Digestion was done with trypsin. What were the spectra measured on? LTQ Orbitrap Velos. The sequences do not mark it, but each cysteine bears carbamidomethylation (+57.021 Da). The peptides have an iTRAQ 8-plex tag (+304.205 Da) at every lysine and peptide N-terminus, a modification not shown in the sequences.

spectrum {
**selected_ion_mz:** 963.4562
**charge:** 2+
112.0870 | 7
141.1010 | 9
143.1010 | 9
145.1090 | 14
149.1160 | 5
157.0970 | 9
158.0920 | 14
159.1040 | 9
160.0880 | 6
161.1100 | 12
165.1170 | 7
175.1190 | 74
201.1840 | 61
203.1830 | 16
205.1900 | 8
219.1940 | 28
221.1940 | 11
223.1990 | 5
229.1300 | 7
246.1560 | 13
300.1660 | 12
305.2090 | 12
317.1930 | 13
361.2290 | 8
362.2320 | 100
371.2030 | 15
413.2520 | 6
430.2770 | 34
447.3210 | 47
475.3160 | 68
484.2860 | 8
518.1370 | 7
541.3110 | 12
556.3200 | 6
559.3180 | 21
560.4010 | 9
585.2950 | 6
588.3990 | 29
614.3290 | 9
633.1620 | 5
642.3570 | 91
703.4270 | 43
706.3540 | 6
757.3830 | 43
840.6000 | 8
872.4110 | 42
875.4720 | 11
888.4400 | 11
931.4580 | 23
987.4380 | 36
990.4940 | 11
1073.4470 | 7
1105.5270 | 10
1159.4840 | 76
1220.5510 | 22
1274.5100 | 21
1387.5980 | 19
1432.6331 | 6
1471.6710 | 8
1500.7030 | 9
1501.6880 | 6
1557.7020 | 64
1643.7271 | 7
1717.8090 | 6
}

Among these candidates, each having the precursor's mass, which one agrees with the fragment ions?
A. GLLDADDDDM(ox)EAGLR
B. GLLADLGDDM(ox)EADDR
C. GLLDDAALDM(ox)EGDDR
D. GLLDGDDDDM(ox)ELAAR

Option D.

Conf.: high, 99%
Identified fragments:
- y1, 175.12
- y2, 246.16
- y3, 317.19
- y4, 430.28
- y5, 559.32
- y6, 706.35
- b1, 362.23
- b2, 475.32
- b3, 588.40
- b4, 703.43
- b6, 875.47
- b7, 990.49
- b8, 1105.53
- b9, 1220.55
- y1-17, 158.09
- y2-17, 229.13
- y3-17, 300.17
- y4-17, 413.25
- y5-18, 541.31
- y6-64, 642.36
- y7-64, 757.38
- y8-64, 872.41
- y9-64, 987.44
- y11-64, 1159.48
- y12-64, 1274.51
- y13-64, 1387.60
- b11-64, 1432.63
- a2, 447.32
- a3, 560.40
- p-64(2+), 931.46
- imm R-17, 112.09
- tag ion, 305.21